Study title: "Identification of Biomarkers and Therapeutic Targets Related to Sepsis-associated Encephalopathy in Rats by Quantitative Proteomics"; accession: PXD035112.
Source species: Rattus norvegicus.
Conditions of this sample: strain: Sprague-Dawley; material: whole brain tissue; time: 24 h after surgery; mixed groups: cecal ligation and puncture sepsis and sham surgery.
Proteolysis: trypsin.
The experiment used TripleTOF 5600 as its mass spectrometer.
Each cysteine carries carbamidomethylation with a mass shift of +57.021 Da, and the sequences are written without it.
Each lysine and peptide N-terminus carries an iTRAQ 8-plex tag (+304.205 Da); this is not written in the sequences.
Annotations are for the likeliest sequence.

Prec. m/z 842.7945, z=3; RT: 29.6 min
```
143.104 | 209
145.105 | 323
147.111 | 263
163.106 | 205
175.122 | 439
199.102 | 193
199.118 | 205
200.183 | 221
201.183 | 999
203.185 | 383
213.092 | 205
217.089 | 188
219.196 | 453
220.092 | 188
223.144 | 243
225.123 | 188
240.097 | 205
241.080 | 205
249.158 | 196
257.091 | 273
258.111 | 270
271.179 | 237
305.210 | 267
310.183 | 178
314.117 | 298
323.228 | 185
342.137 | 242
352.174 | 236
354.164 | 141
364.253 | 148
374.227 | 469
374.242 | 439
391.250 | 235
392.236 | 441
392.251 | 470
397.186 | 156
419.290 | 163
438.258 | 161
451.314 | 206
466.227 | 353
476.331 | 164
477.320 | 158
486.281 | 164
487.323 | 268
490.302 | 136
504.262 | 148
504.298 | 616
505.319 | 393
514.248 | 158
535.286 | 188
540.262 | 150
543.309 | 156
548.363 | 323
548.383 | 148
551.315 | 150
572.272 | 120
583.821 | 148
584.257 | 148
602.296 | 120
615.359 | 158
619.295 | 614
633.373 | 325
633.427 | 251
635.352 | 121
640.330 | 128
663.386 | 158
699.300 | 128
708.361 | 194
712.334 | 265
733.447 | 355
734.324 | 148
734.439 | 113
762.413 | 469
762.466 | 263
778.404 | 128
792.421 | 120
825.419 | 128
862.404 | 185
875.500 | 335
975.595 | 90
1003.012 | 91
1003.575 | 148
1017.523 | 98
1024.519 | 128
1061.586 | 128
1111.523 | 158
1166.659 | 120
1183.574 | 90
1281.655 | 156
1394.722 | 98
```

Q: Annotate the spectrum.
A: 175.12 y1 +R | 619.30 y5 | 734.32 y6 +D | 583.82 y7++ +K | 1281.66 y8 +D | 1394.72 y9 +L | 392.25 b1 +S | 505.32 b2 +I | 633.37 b3 +Q | 762.41 b4 +E | 875.50 b5 +I | 1003.58 b6 +Q | 271.18 y2-NH3 | 1003.01 y14-NH3++ | 487.32 b2-H2O | 364.25 a1 | 305.21 tag ion

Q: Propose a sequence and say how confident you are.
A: SIQEIQELDKDDESLR [99%]

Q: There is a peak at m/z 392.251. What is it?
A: At m/z 392.251 the ion is b1, which denotes the first residue (S), charge 1+.

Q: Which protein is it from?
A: Rho GDP-dissociation inhibitor 1 (Arhgdia, Q5XI73), residues 34 to 49.

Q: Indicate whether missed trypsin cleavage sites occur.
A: 1 skipped, after K10.

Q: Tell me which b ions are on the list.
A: b1, b2, b3, b4, b5 and b6.